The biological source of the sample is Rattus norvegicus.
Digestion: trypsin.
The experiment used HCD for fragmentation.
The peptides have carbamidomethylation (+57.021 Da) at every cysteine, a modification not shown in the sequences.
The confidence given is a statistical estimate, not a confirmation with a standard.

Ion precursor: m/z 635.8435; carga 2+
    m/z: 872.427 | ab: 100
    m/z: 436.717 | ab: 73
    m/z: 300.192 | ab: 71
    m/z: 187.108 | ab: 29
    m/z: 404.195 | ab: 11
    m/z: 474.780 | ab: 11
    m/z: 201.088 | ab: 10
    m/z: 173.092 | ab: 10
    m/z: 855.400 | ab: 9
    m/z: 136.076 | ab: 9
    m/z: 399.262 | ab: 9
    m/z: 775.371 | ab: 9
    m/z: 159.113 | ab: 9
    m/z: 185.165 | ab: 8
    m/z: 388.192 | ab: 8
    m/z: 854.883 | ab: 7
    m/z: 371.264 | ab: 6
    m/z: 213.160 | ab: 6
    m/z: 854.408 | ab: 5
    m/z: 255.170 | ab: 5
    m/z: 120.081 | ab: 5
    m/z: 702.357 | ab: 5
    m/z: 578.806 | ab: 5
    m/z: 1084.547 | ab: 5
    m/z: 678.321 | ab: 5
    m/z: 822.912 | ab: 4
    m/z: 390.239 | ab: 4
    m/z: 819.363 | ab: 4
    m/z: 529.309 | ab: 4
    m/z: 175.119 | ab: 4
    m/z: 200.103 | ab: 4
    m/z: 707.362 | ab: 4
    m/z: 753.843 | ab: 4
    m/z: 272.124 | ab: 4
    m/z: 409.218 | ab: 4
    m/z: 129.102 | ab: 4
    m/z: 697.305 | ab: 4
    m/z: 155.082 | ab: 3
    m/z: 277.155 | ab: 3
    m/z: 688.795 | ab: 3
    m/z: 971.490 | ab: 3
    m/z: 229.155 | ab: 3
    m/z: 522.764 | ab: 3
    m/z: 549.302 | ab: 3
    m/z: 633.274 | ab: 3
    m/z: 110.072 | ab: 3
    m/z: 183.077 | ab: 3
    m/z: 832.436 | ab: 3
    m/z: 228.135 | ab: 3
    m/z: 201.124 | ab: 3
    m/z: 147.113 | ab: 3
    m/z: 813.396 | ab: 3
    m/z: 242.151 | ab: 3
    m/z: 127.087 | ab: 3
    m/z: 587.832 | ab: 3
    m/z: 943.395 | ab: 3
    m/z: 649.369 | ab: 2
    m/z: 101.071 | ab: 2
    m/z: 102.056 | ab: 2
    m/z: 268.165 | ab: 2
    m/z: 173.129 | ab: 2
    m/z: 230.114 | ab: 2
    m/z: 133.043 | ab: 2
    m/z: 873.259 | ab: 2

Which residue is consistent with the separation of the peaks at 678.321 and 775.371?
Difference 97.050, in line with proline (P) (residue mass 97.053).

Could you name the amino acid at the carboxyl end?
Arginine, written R.

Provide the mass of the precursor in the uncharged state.
That works out to 1269.672 Da: (m/z − 1.00728) × 2.

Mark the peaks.
120.081 = F immonium; 127.087 = internal-PG-CO; 155.082 = internal-PG; 159.113 = a2; 175.119 = y1; 185.165 = internal-VL-CO; 187.108 = b2; 213.160 = internal-VL; 300.192 = b3; 371.264 = a4; 388.192 = y7++; 399.262 = b4; 409.218 = y3; 436.717 = y8++; 678.321 = y6; 775.371 = y7; 854.408 = y8-H2O; 855.400 = y8-NH3; 872.427 = y8; 971.490 = y9

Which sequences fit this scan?
SVLVPPGPDSFR
Certainty: 99%
Other candidates: none